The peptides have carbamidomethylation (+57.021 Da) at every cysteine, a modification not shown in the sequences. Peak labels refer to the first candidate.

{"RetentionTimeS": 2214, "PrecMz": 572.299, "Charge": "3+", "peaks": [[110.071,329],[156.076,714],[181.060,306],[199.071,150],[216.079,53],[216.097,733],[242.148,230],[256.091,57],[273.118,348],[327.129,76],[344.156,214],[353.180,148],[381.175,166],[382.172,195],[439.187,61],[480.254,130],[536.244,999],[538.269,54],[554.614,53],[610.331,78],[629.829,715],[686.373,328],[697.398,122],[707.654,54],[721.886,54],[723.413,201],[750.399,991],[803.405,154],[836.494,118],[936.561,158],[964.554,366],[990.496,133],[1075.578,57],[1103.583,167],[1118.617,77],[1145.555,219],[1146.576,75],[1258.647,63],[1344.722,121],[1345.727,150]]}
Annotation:
m/z 110.071: imm(H)
m/z 156.076: y(1)
m/z 199.071: b(2)-NH3
m/z 216.097: b(2)
m/z 242.148: internal GAI
m/z 256.091: b(3)-NH3
m/z 273.118: b(3)
m/z 327.129: b(4)-NH3
m/z 344.156: b(4)
m/z 381.175: internal PGPE
m/z 382.172: y(3)
m/z 439.187: y(4)
m/z 480.254: y(9)++
m/z 536.244: y(5)
m/z 629.829: y(12)++
m/z 686.373: y(13)++
m/z 721.886: y(14)++
m/z 750.399: y(15)++
m/z 803.405: y(8)
m/z 1145.555: y(11)
m/z 1258.647: y(12)
Ranking:
#1 SQGAIIADRPGLPGPEH | confident
PTMs: none | Elemental formula: C74H119N23O24 | Matched intensity: 74% | Protein: Eukaryotic translation initiation factor 4 gamma 1 (EIF4G1, Q04637) | Location: 236-252 | Protein's organism: Homo sapiens

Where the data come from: The sample was obtained from Homo sapiens. Fragmented by HCD.